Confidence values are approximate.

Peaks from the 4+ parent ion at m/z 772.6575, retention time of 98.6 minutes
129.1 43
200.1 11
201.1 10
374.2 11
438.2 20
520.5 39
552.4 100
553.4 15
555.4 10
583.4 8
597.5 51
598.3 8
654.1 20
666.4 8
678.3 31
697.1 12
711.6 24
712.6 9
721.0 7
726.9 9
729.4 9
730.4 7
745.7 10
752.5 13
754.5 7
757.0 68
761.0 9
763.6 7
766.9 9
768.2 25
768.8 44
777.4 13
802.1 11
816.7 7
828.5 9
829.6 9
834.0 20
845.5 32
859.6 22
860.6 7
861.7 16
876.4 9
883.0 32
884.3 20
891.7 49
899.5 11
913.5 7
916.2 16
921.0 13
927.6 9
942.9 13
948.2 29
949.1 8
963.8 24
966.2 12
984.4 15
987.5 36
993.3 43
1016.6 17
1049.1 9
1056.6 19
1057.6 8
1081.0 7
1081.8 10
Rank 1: KAELLSSVVEHIDITSFDARPIIDSM[Oxidation]GK (99%)
Mods: oxidation on M26 | Formula: C135H223N35O45S | Error: +1.6 ppm | Share of listed intensity explained: 59% | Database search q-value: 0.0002 | Observed mass: 3086.601 Da | Stretches of unproven order: E3-L4, S16-D18, A19-R20, P21-I22, I23-D24, M26-K28
Labelled peaks: 129.1 (y1-H2O) | 200.1 (b2) | 438.2 (y4) | 552.4 (y10 2+) | 555.4 (b5) | 597.5 (b11 2+) | 654.1 (b12 2+) | 666.4 (y6) | 678.3 (y18 3+) | 721.0 (y19 3+) | 726.9 (y13 2+) | 729.4 (b7) | 777.4 (y14 2+) | 828.5 (b8) | 834.0 (y15 2+) | 845.5 (y23 3+) | 876.4 (y8) | 883.0 (y24 3+) | 884.3 (b24 3+) | 891.7 (y16 2+) | 899.5 (a9) | 913.5 (b25 3+) | 927.6 (b9) | 948.2 (y17 2+) | 963.8 (y26 3+) | 987.5 (y27 3+) | 993.3 (b18 2+) | 1016.6 (y18 2+) | 1056.6 (b10) | 1057.6 (b10 iso1) | 1081.0 (y19 2+)

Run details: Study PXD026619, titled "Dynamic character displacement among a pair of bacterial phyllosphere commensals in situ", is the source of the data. Organisms in this study: Rhizobium sp. Leaf68 and Sphingomonas sp. Leaf257. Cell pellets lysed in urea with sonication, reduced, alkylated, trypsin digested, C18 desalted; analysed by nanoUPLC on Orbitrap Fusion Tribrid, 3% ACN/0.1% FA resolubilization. Protein digestion was performed with trypsin. Fragmentation by HCD; spectra measured on Orbitrap Fusion. Expect fragment mass errors of up to 0.5 m/z.